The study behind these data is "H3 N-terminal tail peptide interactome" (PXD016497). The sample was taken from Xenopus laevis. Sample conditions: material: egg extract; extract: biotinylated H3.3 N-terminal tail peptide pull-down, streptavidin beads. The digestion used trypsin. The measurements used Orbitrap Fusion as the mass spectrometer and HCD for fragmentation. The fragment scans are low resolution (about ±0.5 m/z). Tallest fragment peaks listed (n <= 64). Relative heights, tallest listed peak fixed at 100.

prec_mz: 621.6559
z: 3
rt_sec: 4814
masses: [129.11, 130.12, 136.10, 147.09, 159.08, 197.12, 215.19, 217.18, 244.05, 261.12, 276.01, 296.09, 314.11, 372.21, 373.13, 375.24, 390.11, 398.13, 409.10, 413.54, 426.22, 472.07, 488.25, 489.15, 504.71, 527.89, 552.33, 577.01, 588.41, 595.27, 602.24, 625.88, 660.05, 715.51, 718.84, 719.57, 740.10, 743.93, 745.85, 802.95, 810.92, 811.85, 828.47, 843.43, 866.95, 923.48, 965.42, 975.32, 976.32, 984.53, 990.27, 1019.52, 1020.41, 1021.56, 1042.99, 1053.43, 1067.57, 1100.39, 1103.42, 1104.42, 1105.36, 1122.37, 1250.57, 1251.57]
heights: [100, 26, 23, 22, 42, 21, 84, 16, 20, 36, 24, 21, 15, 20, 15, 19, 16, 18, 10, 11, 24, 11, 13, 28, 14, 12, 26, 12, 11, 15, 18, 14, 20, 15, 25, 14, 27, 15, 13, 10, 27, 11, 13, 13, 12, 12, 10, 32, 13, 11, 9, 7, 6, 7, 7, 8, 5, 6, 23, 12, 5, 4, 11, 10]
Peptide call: EIALWFKDEELVENK
Confidence: 99%
Error: -0.2 ppm
Backbone bonds with an ion: 11 of 14
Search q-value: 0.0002
Ion assignments: y1 (147.09), y2 (261.12), y3 (390.11), y4 (489.15), y5 (602.24), y8 (975.32), y8²⁺ (488.25), y9 (1103.42), y9²⁺ (552.33), y10 (1250.57), y10²⁺ (625.88), y11²⁺ (718.84), y13²⁺ (810.92), b3 (314.11), y1-H2O (129.11), y2-NH3 (244.05), b3-H2O (296.09), b4-H2O (409.10), b5-H2O (595.27), a2 (215.19), imm. W (159.08), y8 M+1 (976.32), y9 M+1 (1104.42), y10 M+1 (1251.57)